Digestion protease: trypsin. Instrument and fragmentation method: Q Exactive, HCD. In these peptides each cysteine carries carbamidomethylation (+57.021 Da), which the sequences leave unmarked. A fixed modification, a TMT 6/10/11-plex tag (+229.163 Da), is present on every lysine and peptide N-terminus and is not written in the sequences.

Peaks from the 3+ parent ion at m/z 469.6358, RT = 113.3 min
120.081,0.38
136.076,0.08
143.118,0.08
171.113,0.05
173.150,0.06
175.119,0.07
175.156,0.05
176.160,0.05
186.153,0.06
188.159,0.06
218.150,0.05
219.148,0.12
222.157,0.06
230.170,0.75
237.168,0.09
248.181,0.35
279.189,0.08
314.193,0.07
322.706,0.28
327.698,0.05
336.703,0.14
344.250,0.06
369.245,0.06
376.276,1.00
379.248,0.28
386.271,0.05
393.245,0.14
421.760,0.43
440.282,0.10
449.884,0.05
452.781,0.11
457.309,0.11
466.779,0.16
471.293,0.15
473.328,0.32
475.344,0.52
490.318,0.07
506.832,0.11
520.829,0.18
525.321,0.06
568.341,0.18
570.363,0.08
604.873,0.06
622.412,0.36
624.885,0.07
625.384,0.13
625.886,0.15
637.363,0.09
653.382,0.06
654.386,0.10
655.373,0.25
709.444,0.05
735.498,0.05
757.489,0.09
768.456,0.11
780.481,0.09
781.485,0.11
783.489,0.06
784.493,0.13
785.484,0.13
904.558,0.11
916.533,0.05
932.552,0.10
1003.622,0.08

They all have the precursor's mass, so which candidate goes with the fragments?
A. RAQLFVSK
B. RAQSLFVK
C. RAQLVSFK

B

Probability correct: 99%
Fragment matches:
- y1 +K, 376.276
- y2 +V, 475.344
- y3 +F, 622.412
- y4 +L, 735.498
- b1 +R, 386.271
- b2 +A, 457.309
- b4++ +QS, 336.703
- b5 +L, 785.484
- b5++, 393.245
- b6 +F, 932.552
- b6++, 466.779
- y7-H2O, 1003.622
- b2-NH3, 440.282
- b3-NH3, 568.341
- b4-H2O, 654.386
- b4-NH3, 655.373
- b4-H2O++, 327.698
- b5-NH3, 768.456
- a5, 757.489
- a6, 904.558
- Imm-F, 120.081
- cleaved tag, 230.170